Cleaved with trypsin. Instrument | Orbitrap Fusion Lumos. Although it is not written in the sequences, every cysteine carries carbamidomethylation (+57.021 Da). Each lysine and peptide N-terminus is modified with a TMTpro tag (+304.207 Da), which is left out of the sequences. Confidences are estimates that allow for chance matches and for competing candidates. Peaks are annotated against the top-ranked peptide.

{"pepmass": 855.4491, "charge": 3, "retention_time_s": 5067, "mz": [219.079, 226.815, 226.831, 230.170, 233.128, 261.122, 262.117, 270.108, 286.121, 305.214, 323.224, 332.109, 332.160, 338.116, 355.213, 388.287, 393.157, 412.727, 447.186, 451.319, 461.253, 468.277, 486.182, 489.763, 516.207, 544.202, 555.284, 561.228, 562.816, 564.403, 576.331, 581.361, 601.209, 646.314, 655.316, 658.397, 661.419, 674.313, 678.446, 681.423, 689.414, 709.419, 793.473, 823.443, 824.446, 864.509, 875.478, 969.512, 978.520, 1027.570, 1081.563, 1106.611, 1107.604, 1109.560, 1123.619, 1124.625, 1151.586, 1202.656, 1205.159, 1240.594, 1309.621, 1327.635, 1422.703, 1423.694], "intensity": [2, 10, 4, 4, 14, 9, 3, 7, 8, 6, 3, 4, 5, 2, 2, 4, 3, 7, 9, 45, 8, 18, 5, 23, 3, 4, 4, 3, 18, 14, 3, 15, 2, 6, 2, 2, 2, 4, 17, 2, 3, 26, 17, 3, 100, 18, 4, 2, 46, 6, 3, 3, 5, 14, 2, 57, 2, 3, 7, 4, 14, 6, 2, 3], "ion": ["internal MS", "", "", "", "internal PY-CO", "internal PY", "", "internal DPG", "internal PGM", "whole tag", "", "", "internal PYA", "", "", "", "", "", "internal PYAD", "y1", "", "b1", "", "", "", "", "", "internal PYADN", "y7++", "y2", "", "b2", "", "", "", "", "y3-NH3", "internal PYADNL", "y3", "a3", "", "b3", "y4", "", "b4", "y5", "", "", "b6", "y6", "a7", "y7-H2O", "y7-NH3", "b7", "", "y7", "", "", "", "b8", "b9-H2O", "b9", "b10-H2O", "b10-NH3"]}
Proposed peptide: YLQDPGMMSIPYADNLK, 99%
PTMs: only the fixed ones
Molecular formula: C103[13C]14H184N22[15N]4O33S2
Calculated monoisotopic mass: 2563.3312 Da
Mass error: -2.2 ppm
Bonds covered: 15 of 16
Neutral mass: 2563.325 Da